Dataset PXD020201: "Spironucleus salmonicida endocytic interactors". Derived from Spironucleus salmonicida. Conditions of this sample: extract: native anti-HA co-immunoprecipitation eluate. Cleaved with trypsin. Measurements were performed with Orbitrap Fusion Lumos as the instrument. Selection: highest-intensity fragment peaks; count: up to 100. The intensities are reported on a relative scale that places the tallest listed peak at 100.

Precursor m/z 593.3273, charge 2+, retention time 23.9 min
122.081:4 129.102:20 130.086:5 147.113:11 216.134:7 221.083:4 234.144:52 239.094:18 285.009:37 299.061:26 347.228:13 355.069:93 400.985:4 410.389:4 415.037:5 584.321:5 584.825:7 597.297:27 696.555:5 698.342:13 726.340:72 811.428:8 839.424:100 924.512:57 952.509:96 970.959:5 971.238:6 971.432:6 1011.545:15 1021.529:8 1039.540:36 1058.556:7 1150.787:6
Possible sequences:
- (pyro)-QITRDELLSK	99%
Modified residues: cyclisation to pyroglutamate on the N-terminus | Error: -0.0 ppm | Matched intensity: 71% | Protein match: Hsp88-like protein (SS50377_12298, V6LTM7) | Protein positions: 259-268 | Organism: Spironucleus salmonicida | Observed mass: 1184.640 Da
Peak annotations: 129.102 -> y(1)-H2O, 130.086 -> y(1)-NH3, 147.113 -> y(1), 216.134 -> y(2)-H2O, 234.144 -> y(2), 347.228 -> y(3), 584.321 -> parent-H2O 2+, 584.825 -> parent-H2O 2+ isotope, 597.297 -> b(5), 698.342 -> a(6), 726.340 -> b(6), 811.428 -> a(7), 839.424 -> b(7), 924.512 -> a(8), 952.509 -> b(8), 1011.545 -> a(9), 1021.529 -> b(9)-H2O, 1039.540 -> b(9)